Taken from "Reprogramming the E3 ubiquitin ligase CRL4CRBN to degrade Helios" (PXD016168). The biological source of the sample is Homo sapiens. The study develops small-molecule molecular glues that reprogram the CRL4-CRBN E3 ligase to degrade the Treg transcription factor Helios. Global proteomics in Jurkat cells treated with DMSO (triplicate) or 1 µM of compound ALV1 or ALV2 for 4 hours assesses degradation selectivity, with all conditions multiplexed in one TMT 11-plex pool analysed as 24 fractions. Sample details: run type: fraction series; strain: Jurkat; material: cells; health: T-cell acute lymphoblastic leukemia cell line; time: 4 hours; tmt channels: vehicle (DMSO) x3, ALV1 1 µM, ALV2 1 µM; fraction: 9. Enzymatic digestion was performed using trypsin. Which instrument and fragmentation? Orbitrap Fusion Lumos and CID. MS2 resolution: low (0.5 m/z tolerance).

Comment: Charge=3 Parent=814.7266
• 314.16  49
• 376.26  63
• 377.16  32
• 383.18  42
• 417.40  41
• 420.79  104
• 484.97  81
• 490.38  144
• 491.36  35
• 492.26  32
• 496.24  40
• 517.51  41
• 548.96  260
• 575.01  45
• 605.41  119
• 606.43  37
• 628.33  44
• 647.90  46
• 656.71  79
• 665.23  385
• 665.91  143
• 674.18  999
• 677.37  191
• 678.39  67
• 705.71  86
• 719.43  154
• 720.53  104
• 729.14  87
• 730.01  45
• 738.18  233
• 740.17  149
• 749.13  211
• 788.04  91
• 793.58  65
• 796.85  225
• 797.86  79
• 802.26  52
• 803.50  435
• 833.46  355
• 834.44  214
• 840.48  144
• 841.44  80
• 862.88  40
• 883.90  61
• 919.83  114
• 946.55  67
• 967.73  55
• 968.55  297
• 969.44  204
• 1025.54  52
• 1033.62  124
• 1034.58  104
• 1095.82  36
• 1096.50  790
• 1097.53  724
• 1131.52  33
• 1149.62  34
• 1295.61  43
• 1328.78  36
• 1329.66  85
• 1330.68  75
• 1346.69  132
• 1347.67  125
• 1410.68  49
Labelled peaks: y1 = 376.26; y5^2 = 417.40; b5^2 = 420.79; b6^2 = 484.97; y2 = 490.38; y2+i = 491.36; y7^2 = 517.51; b7^2 = 548.96; y8^2 = 575.01; y3 = 605.41; y3+i = 606.43; b9^2 = 647.90; y10^2 = 674.18; b4 = 677.37; b4+i = 678.39; b10^2 = 705.71; y4 = 719.43; y11-H2O^2 = 729.14; y11^2 = 738.18; b11-H2O^2 = 740.17; b11^2 = 749.13; y5 = 833.46; y5+i = 834.44; b5 = 840.48; b5+i = 841.44; b14^2 = 919.83; y6 = 946.55; b6 = 968.55; b6+i = 969.44; y7 = 1033.62; y7+i = 1034.58; b7 = 1096.50; y10-H2O = 1328.78; y10-NH3 = 1329.66; y10-NH3+i = 1330.68; y10 = 1346.69; y10+i = 1347.67
Best candidate: (+229.16)-M(+15.99)N(+0.98)GQYQQPTDSLNNDNK(+229.16)
Estimated probability: 0.85
Other contenders: (+229.16)-M(+15.99)NGQ(+0.98)YQQPTDSLNNDNK(+229.16) (confidence 0.10)
Modifications: a TMT 6/10/11-plex tag on the N-terminus, oxidation on M1, deamidation on N2 and a TMT 6/10/11-plex tag on K17
Chemical formula: C95[13C]8H162N26[15N]2O38S
Error: +1.8 ppm
Share of listed intensity explained: 67%
Bond coverage: 12 of 16
Protein: Ubiquitin carboxyl-terminal hydrolase 22 (USP22, Q9UPT9)
Observed mass: 2441.158 Da